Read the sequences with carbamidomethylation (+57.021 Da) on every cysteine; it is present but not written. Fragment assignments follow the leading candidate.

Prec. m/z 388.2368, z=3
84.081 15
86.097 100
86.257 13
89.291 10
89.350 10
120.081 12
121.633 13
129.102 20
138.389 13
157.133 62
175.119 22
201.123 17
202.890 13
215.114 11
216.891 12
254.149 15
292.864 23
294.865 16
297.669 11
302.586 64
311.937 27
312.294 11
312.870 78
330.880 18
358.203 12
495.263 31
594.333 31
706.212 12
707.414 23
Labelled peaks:
358.20,y4
495.26,y5
594.33,y6
297.67,y6(2+)
707.41,y7
129.10,y1-18
157.13,a2
84.08,Imm-K-17
86.10,Imm-L/I
Best candidate: AIGTLLVHGGPK, 90%
Mass error: +1.4 ppm
Explained intensity: 43%
Cleavages seen: 4 of 11
Organism: Aspergillus brasiliensis
Neutral mass: 1161.689 Da
Order not fixed by the main ion series: A1-L5, G9-K12

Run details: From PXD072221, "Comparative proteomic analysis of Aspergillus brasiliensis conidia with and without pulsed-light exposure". Organism: Aspergillus brasiliensis CBS 101740. Proteins briefly migrated in SDS-PAGE, excised as a single band, cysteines alkylated, trypsin digested; label-free LC-MS/MS on a Q Exactive HF. Protein digestion was performed with trypsin. Tandem mass spectra were obtained on Q Exactive HF.